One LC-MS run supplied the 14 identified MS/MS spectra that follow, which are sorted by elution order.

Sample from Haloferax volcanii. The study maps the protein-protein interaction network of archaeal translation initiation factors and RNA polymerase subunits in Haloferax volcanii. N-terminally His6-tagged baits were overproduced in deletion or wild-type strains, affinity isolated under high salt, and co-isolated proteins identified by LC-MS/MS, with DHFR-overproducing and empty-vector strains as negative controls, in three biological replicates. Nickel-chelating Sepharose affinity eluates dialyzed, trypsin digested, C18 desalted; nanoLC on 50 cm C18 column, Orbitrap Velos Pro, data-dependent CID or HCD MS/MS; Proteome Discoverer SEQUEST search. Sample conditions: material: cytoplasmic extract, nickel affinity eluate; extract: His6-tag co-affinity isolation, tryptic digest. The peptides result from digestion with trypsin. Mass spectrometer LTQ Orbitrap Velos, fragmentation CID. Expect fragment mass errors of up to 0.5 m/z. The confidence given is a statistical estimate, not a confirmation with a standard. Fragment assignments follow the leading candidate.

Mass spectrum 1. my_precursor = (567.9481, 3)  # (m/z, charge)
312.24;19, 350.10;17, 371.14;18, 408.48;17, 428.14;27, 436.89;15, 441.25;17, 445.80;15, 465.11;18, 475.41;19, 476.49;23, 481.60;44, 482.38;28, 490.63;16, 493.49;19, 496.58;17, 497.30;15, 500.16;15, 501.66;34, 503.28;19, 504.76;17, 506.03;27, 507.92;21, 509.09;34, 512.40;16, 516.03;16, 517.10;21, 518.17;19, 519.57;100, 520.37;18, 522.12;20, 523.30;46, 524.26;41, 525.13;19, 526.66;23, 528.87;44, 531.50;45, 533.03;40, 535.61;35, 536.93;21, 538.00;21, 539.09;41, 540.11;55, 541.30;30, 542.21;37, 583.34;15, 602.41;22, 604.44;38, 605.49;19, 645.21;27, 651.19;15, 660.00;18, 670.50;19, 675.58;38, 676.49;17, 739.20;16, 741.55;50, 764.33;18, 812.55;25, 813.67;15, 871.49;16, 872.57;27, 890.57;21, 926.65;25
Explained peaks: 312.24 = y2, 445.80 = y8²⁺, 475.41 = y3, 481.60 = y9²⁺, 517.10 = y10²⁺, 604.44 = y4, 605.49 = y4 M+1, 670.50 = b6, 675.58 = y5, 676.49 = y5 M+1, 741.55 = b7, 812.55 = b8, 813.67 = b8 M+1, 890.57 = y8, 926.65 = b10
Likeliest peptide: AREAIEAAGGTAEYHR
ID confidence: very strong
Not ruled out: -
Elemental formula: C71H112N24O25
Precursor mass error: -0.3 ppm
Share of listed intensity explained: 23%
Protein match: Translation initiation factor 2 subunit alpha (eif2a, A0A558G7Y3)

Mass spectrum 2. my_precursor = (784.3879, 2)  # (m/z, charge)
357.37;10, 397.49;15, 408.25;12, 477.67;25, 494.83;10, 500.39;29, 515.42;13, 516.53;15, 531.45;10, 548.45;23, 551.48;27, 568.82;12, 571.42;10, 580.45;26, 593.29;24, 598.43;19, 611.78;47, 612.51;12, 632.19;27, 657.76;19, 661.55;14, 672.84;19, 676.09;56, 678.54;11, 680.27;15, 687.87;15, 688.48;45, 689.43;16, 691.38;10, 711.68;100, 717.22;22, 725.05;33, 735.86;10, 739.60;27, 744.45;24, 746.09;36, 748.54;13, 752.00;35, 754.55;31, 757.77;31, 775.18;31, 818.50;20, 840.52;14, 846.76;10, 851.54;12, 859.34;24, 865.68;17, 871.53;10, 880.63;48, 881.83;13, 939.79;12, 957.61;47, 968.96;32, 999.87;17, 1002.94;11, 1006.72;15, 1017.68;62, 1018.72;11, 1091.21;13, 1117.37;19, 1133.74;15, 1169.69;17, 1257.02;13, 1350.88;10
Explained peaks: 551.48 = b5, 676.09 = b12²⁺, 688.48 = b6, 689.43 = b6 M+1, 711.68 = b13²⁺, 775.18 = precursor-H2O²⁺, 880.63 = y8, 881.83 = y8 M+1, 957.61 = b9, 1017.68 = y9, 1018.72 = y9 M+1, 1169.69 = b11-H2O, 1350.88 = b12
Likeliest peptide: HGKLDHPGDMVYAK
ID confidence: strong
Not ruled out: -
Elemental formula: C69H106N20O20S
Precursor mass error: -0.0 ppm
Share of listed intensity explained: 34%

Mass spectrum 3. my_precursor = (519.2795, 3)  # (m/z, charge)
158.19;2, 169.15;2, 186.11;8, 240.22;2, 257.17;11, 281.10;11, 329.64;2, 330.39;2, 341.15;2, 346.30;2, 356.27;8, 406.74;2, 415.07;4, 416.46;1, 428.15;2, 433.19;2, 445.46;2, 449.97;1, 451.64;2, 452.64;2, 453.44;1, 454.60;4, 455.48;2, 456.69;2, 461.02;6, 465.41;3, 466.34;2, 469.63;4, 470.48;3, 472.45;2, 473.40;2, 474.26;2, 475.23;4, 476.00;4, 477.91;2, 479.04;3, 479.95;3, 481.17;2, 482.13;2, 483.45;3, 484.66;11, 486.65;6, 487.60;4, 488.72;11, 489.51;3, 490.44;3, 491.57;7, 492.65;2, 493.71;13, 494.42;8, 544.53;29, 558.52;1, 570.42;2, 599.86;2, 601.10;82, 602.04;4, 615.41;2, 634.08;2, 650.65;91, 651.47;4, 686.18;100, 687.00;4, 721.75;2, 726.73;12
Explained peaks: 186.11 = b2, 257.17 = b3, 356.27 = b4, 465.41 = y8²⁺, 493.71 = y9²⁺, 544.53 = y10²⁺, 601.10 = y11²⁺, 650.65 = y12²⁺, 686.18 = y13²⁺
Likeliest peptide: NAAVITGGDRANIQR
ID confidence: very strong
Not ruled out: -
Elemental formula: C63H110N24O22
Precursor mass error: -3.8 ppm
Share of listed intensity explained: 66%
Protein match: AAA family ATPase (FQA18_00705, A0A558GFI9)

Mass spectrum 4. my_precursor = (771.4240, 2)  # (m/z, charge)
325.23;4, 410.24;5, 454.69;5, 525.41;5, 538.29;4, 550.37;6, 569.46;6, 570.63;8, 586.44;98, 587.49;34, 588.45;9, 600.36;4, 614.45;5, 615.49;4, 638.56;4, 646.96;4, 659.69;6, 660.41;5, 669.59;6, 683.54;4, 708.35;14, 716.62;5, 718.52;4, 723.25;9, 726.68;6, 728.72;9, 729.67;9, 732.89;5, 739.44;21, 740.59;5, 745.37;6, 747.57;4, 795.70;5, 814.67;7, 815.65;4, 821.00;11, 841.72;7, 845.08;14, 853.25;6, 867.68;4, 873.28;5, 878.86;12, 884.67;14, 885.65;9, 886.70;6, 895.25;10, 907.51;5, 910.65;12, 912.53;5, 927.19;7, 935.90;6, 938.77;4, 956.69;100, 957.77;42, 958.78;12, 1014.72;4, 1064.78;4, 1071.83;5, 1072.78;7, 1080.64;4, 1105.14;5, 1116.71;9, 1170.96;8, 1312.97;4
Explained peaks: 569.46 = y6-NH3, 586.44 = y6, 587.49 = y6 M+1, 683.54 = y7-H2O, 728.72 = b8, 814.67 = y8, 815.65 = y8 M+1, 841.72 = b9, 867.68 = y9-H2O, 885.65 = y9, 886.70 = y9 M+1, 938.77 = b10-H2O, 956.69 = b10, 957.77 = b10 M+1, 1071.83 = y11, 1170.96 = y12
Likeliest peptide: AGSRVSVAIDGPTVGR
ID confidence: strong
Not ruled out: -
Elemental formula: C64H112N22O22
Precursor mass error: +0.8 ppm
Share of listed intensity explained: 51%
Protein match: Probable translation initiation factor IF-2 (infB, A0A8T5C3N7)

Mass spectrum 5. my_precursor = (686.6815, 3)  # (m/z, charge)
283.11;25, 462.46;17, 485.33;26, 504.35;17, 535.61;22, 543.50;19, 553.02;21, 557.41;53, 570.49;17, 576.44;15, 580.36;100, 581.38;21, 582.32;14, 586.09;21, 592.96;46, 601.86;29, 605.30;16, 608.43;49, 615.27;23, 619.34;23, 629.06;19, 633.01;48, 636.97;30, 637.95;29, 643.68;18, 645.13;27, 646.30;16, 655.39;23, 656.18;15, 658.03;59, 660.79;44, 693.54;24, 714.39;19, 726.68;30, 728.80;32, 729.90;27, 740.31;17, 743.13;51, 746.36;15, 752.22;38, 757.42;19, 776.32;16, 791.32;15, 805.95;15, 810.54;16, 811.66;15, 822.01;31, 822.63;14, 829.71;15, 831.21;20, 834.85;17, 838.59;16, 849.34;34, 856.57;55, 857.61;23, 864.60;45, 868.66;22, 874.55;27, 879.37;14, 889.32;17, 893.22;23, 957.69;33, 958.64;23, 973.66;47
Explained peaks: 543.50 = y9²⁺ or y14³⁺, 580.36 = y5, 581.38 = y5 M+1, 592.96 = y10²⁺, 601.86 = b11²⁺, 643.68 = y11²⁺, 658.03 = y17³⁺, 693.54 = y6, 838.59 = y7-H2O, 856.57 = y7, 857.61 = y7 M+1, 874.55 = b8, 957.69 = y8, 958.64 = y8 M+1, 973.66 = b9
Likeliest peptide: SDEVDRATVQTYLPAHQK
ID confidence: strong
Not ruled out: -
Elemental formula: C88H140N26O31
Precursor mass error: +2.4 ppm
Share of listed intensity explained: 31%
Protein match: Uncharacterized protein (JK351_09605, A0A8T5CMZ5)

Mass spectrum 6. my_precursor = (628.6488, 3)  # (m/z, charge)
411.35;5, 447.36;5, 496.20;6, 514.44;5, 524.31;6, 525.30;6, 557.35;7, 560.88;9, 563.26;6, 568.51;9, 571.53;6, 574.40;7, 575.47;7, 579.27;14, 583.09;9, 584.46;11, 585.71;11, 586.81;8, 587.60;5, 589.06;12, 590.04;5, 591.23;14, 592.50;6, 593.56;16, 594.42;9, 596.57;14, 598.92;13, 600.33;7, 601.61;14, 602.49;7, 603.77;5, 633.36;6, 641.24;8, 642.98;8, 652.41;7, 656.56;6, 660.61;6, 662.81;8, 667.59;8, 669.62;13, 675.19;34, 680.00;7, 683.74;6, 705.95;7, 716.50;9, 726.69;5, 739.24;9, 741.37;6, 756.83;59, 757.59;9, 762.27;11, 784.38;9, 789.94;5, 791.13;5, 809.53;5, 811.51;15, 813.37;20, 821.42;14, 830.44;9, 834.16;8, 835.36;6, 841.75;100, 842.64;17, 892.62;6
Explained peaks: 568.51 = y10²⁺, 584.46 = b11²⁺, 675.19 = y12²⁺, 756.83 = y13²⁺, 813.37 = y14²⁺, 841.75 = y15²⁺
Likeliest peptide: TTGLYVNSM(ox)LAGEEARR
ID confidence: strong
Not ruled out: -
Elemental formula: C78H130N24O28S
Precursor mass error: +2.0 ppm
Share of listed intensity explained: 33%
Protein match: Branched-chain-amino-acid aminotransferase (ilvE, A0A6C0URC7)

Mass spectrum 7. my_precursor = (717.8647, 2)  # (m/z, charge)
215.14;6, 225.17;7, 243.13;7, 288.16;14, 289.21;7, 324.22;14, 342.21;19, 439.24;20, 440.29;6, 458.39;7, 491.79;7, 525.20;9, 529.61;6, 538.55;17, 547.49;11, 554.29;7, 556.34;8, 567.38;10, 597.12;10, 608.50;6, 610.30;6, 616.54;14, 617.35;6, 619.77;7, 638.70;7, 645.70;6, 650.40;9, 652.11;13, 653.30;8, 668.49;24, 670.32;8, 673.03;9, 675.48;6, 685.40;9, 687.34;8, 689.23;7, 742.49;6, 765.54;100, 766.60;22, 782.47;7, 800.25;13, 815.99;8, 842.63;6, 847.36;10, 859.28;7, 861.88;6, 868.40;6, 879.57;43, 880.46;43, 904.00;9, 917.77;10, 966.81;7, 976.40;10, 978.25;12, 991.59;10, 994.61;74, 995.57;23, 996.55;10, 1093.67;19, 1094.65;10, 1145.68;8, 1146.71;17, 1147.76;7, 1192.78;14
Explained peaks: 215.14 = a2, 225.17 = b2-H2O, 243.13 = b2, 342.21 = b3, 439.24 = y3, 440.29 = y3 M+1, 538.55 = y9-H2O²⁺ or b5-H2O, 547.49 = y9²⁺, 556.34 = b5, 567.38 = y4, 597.12 = y10²⁺, 650.40 = y5-H2O, 668.49 = y5, 670.32 = b6, 765.54 = y6, 766.60 = y6 M+1, 879.57 = y7, 994.61 = y8, 995.57 = y8 M+1, 1093.67 = y9, 1094.65 = y9 M+1, 1192.78 = y10
Likeliest peptide: EIVVDNPTQYTR
ID confidence: very strong
Not ruled out: -
Elemental formula: C62H99N17O22
Precursor mass error: -0.1 ppm
Share of listed intensity explained: 54%
Protein match: Putative DNA 3'-5' helicase Rad25 (rad25, A0A6C0UW51)

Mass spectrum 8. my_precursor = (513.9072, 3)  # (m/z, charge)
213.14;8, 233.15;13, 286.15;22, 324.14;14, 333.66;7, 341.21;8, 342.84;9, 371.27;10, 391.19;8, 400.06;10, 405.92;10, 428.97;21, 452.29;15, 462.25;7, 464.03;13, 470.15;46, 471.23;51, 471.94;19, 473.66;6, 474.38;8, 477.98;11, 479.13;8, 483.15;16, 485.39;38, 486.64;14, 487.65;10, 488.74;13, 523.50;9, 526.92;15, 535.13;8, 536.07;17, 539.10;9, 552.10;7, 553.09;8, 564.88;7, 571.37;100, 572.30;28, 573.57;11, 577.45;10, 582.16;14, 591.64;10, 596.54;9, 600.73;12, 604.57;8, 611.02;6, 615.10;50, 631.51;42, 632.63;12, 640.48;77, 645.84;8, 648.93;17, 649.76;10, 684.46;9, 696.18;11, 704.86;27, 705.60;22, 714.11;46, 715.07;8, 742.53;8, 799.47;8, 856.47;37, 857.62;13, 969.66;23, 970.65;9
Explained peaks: 213.14 = y2, 333.66 = y6-H2O²⁺, 341.21 = y3, 342.84 = y6²⁺, 371.27 = b6²⁺, 391.19 = y7-H2O²⁺, 428.97 = b7²⁺, 452.29 = y4-H2O, 470.15 = y4, 485.39 = b8²⁺, 526.92 = b9-H2O²⁺, 536.07 = b9²⁺, 571.37 = y5, 572.30 = y5 M+1, 600.73 = b10²⁺, 631.51 = y11-H2O²⁺, 640.48 = y11²⁺, 684.46 = y6, 714.11 = y12²⁺, 799.47 = y7, 856.47 = b7, 857.62 = b7 M+1, 969.66 = b8, 970.65 = b8 M+1
Likeliest peptide: LFDHVEDLTEQHG
ID confidence: very strong
Not ruled out: -
Elemental formula: C67H98N18O24
Precursor mass error: -0.2 ppm
Share of listed intensity explained: 53%
Protein match: Uncharacterized protein (JK351_17545, A0A8T5C4C9)

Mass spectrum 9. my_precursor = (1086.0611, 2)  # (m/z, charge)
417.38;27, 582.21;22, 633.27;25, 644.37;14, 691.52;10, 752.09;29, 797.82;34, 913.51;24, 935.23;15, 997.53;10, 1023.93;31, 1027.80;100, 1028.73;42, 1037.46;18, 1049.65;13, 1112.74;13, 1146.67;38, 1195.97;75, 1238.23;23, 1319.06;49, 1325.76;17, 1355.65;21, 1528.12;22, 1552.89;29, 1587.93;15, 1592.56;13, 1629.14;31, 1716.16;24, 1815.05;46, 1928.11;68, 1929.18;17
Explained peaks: 644.37 = y6, 913.51 = b10, 1355.65 = y12, 1528.12 = b15, 1716.16 = y16, 1815.05 = b18, 1928.11 = b19, 1929.18 = b19 M+1
Likeliest peptide: AIGTLESGSPDRITEETGIPK
ID confidence: strong
Not ruled out: -
Elemental formula: C92H155N25O35
Precursor mass error: -1.9 ppm
Share of listed intensity explained: 26%
Protein match: Lrp/AsnC family transcriptional regulator (FQA18_08885, A0A558GB71)

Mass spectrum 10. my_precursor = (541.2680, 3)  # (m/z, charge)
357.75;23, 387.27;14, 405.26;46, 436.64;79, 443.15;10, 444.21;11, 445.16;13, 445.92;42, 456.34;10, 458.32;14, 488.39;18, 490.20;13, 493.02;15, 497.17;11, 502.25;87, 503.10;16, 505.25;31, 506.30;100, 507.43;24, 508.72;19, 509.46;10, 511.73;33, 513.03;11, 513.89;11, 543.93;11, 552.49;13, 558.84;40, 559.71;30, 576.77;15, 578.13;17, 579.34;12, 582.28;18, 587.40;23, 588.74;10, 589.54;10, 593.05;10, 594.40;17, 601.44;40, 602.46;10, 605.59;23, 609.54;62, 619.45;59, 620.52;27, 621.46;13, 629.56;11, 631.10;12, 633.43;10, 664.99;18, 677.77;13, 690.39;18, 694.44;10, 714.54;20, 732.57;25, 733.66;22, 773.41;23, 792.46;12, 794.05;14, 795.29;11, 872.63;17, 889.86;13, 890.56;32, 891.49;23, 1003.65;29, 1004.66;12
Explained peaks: 387.27 = y3-H2O or b6-H2O²⁺, 405.26 = y3, 445.92 = b7²⁺, 488.39 = y4-H2O, 502.25 = b8²⁺, 506.30 = y4, 507.43 = y4 M+1, 558.84 = b9²⁺, 609.54 = b10²⁺, 619.45 = y5, 620.52 = y5 M+1, 690.39 = b5, 732.57 = y6, 773.41 = b6-H2O, 890.56 = b7, 891.49 = b7 M+1
Likeliest peptide: HYEEMTVLLTETR
ID confidence: very strong
Not ruled out: -
Elemental formula: C70H112N18O24S
Precursor mass error: +0.3 ppm
Share of listed intensity explained: 44%

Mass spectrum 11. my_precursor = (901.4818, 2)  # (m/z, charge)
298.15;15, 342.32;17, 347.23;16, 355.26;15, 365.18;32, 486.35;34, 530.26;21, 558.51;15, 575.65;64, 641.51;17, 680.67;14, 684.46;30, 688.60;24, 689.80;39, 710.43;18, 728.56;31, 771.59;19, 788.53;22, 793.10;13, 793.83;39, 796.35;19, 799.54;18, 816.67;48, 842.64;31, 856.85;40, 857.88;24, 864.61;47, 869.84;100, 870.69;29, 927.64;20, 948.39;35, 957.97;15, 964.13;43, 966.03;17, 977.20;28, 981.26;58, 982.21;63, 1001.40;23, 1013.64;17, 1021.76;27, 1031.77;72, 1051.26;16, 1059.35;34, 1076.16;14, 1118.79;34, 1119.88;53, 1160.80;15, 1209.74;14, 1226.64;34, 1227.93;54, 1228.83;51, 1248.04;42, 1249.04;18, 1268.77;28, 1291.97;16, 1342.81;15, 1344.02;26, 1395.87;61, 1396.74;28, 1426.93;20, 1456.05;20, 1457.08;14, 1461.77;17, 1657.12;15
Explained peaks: 342.32 = b3, 347.23 = y3, 558.51 = y5-NH3, 575.65 = y5, 684.46 = b6, 688.60 = y6, 771.59 = b7, 799.54 = y7-NH3, 816.67 = y7, 927.64 = y8-NH3, 1013.64 = y9-H2O, 1031.77 = y9, 1118.79 = y10, 1209.74 = b11-H2O, 1227.93 = b11, 1228.83 = b11 M+1, 1248.04 = y11, 1249.04 = y11 M+1, 1342.81 = b12, 1456.05 = b13, 1457.08 = b13 M+1
Likeliest peptide: VLEVNESSQQIDLSIK
ID confidence: very strong
Not ruled out: -
Elemental formula: C77H132N20O29
Precursor mass error: +1.2 ppm
Share of listed intensity explained: 32%
Protein match: Translation initiation factor 2 subunit alpha (eif2a, A0A558G7Y3)

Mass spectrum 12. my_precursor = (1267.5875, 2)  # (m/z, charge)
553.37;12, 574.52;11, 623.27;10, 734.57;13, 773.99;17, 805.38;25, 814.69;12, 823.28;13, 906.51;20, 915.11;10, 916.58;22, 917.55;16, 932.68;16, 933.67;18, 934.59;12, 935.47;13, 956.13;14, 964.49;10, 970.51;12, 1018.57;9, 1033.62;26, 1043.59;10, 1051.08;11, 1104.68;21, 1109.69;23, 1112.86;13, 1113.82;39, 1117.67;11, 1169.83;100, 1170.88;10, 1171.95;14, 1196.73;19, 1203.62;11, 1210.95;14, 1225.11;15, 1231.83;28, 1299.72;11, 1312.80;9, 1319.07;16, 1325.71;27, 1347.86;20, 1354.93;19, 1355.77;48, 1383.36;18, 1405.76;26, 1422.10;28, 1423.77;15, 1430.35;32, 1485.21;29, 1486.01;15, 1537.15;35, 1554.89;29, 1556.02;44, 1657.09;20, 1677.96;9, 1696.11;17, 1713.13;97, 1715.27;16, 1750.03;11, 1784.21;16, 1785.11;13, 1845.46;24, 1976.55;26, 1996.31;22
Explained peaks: 805.38 = b8-NH3, 916.58 = y8, 917.55 = y8 M+1, 1033.62 = b11-H2O, 1112.86 = y10, 1169.83 = y11, 1170.88 = y11 M+1, 1354.93 = y13, 1405.76 = b15-NH3, 1554.89 = y15, 1713.13 = y17, 1784.21 = y18, 1785.11 = y18 M+1
Likeliest peptide: SDDAQAYAGTAEGQGPVEIDAELAR
ID confidence: strong
Not ruled out: -
Elemental formula: C105H164N30O43
Precursor mass error: +1.4 ppm
Share of listed intensity explained: 31%
Protein match: RNB domain-containing ribonuclease (FQA18_14845, A0A558G808)

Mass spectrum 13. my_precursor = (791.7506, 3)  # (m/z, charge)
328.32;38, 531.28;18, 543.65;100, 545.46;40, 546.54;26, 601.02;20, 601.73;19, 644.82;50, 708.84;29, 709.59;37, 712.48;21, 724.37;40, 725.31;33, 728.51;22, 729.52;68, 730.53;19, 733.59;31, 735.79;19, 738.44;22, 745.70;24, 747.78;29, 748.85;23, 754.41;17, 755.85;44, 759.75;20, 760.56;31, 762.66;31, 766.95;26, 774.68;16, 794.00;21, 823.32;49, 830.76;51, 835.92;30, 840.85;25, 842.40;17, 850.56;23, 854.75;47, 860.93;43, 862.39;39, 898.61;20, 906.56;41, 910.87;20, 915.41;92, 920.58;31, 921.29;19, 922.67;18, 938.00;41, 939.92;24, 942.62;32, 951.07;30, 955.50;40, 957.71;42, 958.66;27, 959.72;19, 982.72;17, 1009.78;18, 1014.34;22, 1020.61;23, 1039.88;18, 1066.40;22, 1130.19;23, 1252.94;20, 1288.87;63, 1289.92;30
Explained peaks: 545.46 = y5, 601.02 = y11²⁺, 644.82 = b12²⁺ or y12²⁺, 708.84 = y13²⁺, 712.48 = b7-NH3, 729.52 = b7, 730.53 = b7 M+1, 759.75 = y7, 823.32 = y15²⁺, 842.40 = b8, 898.61 = y8-NH3, 915.41 = b17²⁺ or y8, 957.71 = b9, 958.66 = b9 M+1, 1288.87 = b12, 1289.92 = b12 M+1
Likeliest peptide: RLGSLSDLDESDLGRVDAVSIR
ID confidence: strong
Not ruled out: -
Elemental formula: C98H169N31O37
Precursor mass error: +0.2 ppm
Share of listed intensity explained: 30%
Protein match: Thermosome subunit 3 (cct3, Q9HHA2)

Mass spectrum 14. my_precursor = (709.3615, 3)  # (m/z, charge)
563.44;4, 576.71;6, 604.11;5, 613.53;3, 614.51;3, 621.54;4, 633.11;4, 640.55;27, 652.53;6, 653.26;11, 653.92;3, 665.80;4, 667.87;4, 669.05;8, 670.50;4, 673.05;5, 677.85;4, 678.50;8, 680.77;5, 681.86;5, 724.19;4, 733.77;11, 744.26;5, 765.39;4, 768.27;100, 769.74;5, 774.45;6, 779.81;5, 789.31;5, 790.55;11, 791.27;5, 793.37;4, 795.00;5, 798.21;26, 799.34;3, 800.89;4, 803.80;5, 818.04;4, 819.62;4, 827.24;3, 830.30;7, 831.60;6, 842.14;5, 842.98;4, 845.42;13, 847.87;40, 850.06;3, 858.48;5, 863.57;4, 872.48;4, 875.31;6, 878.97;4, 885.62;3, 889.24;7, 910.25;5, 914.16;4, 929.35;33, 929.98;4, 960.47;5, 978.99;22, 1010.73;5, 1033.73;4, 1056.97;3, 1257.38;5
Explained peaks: 669.05 = y13²⁺, 733.77 = y14²⁺, 790.55 = b7, 798.21 = y15²⁺ or b14²⁺, 847.87 = y16²⁺, 929.35 = y17²⁺, 978.99 = y18²⁺
Likeliest peptide: AVVYVEEDDISYVIGKGGGR
ID confidence: strong
Not ruled out: -
Elemental formula: C94H148N24O32
Precursor mass error: -3.0 ppm
Share of listed intensity explained: 28%
Protein match: ATPase (cpaF, A0A6C0UNM1)